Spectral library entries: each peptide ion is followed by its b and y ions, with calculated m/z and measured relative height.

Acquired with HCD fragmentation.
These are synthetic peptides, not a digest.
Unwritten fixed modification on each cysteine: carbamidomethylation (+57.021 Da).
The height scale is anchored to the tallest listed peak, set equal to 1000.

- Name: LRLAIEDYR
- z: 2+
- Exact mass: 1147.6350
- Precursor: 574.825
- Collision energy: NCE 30
mz;rel. int.;Ion
175.119;40;y1
270.192;30;b2
338.182;1000;y2
453.209;20;y3
567.398;20;b5
582.252;10;y4
695.336;10;y5
696.440;30;b6
766.373;30;y6
811.467;830;b7
879.457;60;y7
974.531;20;b8

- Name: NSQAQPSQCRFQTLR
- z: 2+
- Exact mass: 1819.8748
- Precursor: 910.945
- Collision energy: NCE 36
mz;rel. int.;Ion
175.119;932;y1
202.082;153;b2
288.203;203;y2
330.141;813;b3
389.251;153;y3
401.178;1000;b4
517.309;169;y4
529.237;85;b5
646.830;373;y10++
664.378;271;y5
710.859;68;y11++
746.378;153;y12++
810.407;51;y13++
853.923;68;y14++
1292.653;85;y10

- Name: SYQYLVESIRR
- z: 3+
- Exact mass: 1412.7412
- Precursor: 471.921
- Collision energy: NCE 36
mz;rel. int.;Ion
175.119;628;y1
251.103;171;b2
266.172;171;y4++
330.693;143;y5++
379.161;57;b3
380.227;343;y6++
436.769;600;y7++
518.301;1000;y8++
531.336;143;y4
582.330;829;y9++
660.379;200;y5
663.862;86;y10++
759.447;200;y6
872.531;86;y7

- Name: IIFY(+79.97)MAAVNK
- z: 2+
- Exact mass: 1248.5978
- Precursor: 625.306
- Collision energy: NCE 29
mz;rel. int.;Ion
147.113;70;y1
227.175;290;b2
261.156;150;y2
360.224;90;y3
431.261;100;y4
502.298;90;y5
512.222;480;y8++
568.764;160;y9++
617.273;20;b4
633.339;120;y6
819.351;10;b6
876.369;260;y7
1023.437;1000;y8
1136.521;100;y9

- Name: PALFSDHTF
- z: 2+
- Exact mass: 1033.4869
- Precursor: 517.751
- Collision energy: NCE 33
mz;rel. int.;Ion
166.086;710;y1
169.097;1000;b2
267.134;120;y2
282.181;220;b3
384.687;140;b7++
404.193;170;y3
606.252;180;y5
631.309;90;b6
753.320;220;y6
768.367;70;b7
866.404;310;y7
937.441;290;y8